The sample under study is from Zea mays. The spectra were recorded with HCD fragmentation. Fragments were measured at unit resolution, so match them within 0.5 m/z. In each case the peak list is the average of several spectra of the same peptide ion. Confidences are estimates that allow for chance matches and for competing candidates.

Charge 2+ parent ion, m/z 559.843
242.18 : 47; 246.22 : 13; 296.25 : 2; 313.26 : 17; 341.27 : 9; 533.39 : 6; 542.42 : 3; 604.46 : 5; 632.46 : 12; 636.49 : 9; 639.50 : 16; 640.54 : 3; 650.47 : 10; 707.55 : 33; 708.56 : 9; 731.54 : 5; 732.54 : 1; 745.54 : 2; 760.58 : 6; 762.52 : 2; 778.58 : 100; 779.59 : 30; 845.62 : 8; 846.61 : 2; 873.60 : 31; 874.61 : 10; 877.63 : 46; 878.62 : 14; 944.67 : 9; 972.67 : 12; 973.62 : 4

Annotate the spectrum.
[(246.22, "y2 +VK"), (636.49, "y5 +RPH"), (707.55, "y6 +A"), (778.58, "y7 +A"), (877.63, "y8 +V"), (242.18, "b3 +AGL"), (341.27, "b4 +V"), (639.50, "b7 +AAR"), (873.60, "b9 +PH"), (972.67, "b10 +V"), (760.58, "y7-H2O"), (313.26, "a4"), (845.62, "a9"), (944.67, "a10"), (640.54, "b7 M+1"), (708.56, "y6 M+1"), (779.59, "y7 M+1"), (874.61, "b9 M+1"), (878.62, "y8 M+1")]

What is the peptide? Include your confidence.
AGLVAARPHVK
P(correct): 99%

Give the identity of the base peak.
The signal at m/z 778.58 is annotated y7: the last 7 residues (AARPHVK), charge 1+.

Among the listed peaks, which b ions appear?
b3, b4, b7, b9 and b10.